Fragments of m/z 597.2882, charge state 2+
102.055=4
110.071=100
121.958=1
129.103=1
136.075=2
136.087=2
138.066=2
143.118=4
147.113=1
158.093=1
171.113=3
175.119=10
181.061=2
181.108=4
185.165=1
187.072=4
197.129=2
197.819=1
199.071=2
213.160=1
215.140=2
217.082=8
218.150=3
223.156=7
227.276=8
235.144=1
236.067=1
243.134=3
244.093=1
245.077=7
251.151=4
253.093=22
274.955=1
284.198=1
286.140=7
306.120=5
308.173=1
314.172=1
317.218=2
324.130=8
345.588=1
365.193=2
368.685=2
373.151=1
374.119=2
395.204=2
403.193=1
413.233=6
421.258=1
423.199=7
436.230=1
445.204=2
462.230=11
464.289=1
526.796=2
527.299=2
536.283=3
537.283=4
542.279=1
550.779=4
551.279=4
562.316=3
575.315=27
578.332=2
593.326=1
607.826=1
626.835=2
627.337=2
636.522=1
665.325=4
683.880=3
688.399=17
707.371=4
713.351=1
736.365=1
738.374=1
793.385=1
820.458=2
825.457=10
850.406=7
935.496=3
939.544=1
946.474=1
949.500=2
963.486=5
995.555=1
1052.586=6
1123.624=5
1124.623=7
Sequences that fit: {"DEEIENFVAK": "probable"}
Elemental formula: C52H80N12O20 | Monoisotopic mass: 1192.5612 Da | Precursor error: +0.6 ppm | Matched intensity: 9% | Backbone bonds with an ion: 8 of 9 | Measured neutral mass: 1192.562 Da | Order taken from the database: D1-E2
Identified fragments:
m/z 147.11: y1+
m/z 218.15: y2+
m/z 317.22: y3+
m/z 464.29: y4+
m/z 578.33: y5+
m/z 707.37: y6+
m/z 820.46: y7+
m/z 949.50: y8+
m/z 245.08: b2+
m/z 374.12: b3+
m/z 129.10: y1-H2O+
m/z 217.08: a2+
m/z 102.06: imm E
Probable co-eluting peptide: HDAVLEAGGLHIIGTER [z=3] - y1+ 175.12, b2+ 253.09, b3+ 324.13, b4+ 423.20, y4+ 462.23, b5+ 536.28, y5+ 575.32, b6+ 665.33, y6+ 688.40, b7+ 736.37, b8+ 793.39, y7+ 825.46, b9+ 850.41, b10+ 963.49, y10+ 1052.59, y11+ 1123.62

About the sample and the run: Peptides were generated by digestion with trypsin. Tandem mass spectra were obtained by HCD.